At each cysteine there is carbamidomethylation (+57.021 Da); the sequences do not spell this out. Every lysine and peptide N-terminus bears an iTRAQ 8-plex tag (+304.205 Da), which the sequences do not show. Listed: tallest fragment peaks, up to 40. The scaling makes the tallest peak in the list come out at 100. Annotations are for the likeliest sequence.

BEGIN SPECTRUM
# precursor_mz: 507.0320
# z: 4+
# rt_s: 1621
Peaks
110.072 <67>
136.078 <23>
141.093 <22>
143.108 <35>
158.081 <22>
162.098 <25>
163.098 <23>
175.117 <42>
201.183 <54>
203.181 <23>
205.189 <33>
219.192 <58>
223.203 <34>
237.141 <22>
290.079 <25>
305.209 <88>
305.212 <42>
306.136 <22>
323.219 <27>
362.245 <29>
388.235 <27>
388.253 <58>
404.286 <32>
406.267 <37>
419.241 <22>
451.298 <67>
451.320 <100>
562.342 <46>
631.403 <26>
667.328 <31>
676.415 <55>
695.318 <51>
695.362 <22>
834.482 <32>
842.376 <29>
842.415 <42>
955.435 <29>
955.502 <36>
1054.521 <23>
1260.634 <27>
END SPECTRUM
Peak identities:
H immonium: 110.072
b4: 842.415
b1: 406.267
b5: 955.502
Top hit: TCEFIVHSAPQK
Estimated confidence: 90%
Formula: C76[13C]14H145N23[15N]2O25S
Calculated mass: 2024.0975 Da
Taxon: Felis catus
Precursor neutral mass: 2024.099 Da
Order taken from the database: C2-F4, V6-K12

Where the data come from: The sample originates from Felis catus. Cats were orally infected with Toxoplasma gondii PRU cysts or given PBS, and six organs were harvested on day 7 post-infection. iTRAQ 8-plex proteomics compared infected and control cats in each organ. Experimental condition: time: 7 days post-infection. Protein digestion was performed with trypsin. Analysis was carried out on TripleTOF 5600.